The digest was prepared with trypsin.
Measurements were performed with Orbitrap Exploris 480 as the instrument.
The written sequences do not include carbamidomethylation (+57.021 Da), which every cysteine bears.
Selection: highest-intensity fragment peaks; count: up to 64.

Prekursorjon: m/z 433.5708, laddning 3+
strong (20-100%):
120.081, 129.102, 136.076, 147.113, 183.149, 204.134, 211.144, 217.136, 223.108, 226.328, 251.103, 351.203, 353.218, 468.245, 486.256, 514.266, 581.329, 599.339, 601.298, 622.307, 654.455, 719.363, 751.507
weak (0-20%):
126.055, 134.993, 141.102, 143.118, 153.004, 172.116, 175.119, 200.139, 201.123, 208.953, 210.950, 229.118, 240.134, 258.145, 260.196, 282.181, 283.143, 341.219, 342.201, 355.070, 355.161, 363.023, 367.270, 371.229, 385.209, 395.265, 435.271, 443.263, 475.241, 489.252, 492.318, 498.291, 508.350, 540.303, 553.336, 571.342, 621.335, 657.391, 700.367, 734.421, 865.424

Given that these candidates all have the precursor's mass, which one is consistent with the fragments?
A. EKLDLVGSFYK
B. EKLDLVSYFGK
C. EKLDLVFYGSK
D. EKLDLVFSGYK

Candidate B, EKLDLVSYFGK. Matched b and y fragment ions: 7 for A, 10 for B, 7 for C and 7 for D.

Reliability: confident, 99%
Annotation:
601.298: y5
351.203: y3
204.134: y2
120.081: F immonium
129.102: y1-H2O
223.108: int(SY-CO)
136.076: Y immonium
147.113: y1
468.245: b4-H2O
581.329: b5-H2O
599.339: b5
251.103: int(SY)
353.218: b3-H2O
514.266: y4
486.256: b4
240.134: b2-H2O
371.229: b3
258.145: b2
229.118: int(LD)
571.342: a5
201.123: int(LD-CO)
342.201: int(LDL)
700.367: y6